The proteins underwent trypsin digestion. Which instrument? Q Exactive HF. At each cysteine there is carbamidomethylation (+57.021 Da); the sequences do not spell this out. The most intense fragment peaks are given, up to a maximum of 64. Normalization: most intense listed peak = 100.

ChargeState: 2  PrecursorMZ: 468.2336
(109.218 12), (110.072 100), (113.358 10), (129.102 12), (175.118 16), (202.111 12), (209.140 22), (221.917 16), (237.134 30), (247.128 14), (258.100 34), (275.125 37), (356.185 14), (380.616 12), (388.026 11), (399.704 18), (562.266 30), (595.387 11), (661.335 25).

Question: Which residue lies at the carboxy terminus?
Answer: R, arginine.

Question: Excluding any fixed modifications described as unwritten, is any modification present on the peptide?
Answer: No, nothing to report.

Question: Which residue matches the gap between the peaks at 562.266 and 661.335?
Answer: The residue mass of valine (V) is 99.068, which matches the gap of 99.069.

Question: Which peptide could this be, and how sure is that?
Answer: HHVHSYR
Chance of being right: 0.99
Could also be: none found

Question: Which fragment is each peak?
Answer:
mz,ion
110.07,imm(H)
175.12,y1
209.14,int. HV-CO
237.13,int. HV
247.13,a2
275.13,b2
356.19,b3-H2O
399.70,y6++
562.27,y4
661.34,y5

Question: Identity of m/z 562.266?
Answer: m/z 562.266 is due to y4, that is, the last 4 residues (HSYR), charge 1+.